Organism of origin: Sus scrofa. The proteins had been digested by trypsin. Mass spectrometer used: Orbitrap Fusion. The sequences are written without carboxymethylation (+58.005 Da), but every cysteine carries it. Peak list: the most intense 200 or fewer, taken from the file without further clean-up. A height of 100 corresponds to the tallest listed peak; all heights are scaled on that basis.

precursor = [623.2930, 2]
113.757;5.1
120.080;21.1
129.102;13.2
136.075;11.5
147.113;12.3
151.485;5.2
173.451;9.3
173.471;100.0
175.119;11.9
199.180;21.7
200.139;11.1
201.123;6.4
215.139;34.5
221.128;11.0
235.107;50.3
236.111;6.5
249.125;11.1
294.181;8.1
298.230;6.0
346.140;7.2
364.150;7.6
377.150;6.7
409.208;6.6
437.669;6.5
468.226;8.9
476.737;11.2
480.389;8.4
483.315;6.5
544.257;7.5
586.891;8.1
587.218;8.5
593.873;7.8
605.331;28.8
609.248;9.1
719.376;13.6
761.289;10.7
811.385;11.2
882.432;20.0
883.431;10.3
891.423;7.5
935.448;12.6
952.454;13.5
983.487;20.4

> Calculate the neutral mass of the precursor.
In daltons, 1244.571, from (m/z − 1.00728) × 2.

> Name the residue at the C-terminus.
Lysine (K)

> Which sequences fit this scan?
DFTYNPVDFK 99%

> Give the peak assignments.
| m/z | ion |
|---|---|
| 120.080 | imm. F |
| 129.102 | y1-H2O |
| 136.075 | imm. Y |
| 147.113 | y1 |
| 235.107 | a2 |
| 236.111 | a2 iso1 |
| 294.181 | y2 |
| 346.140 | b3-H2O |
| 364.150 | b3 |
| 409.208 | y3 |
| 605.331 | y5 |
| 719.376 | y6 |
| 882.432 | y7 |
| 883.431 | y7 iso1 |
| 983.487 | y8 |

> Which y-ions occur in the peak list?
y1, y2, y3, y5, y6, y7 and y8.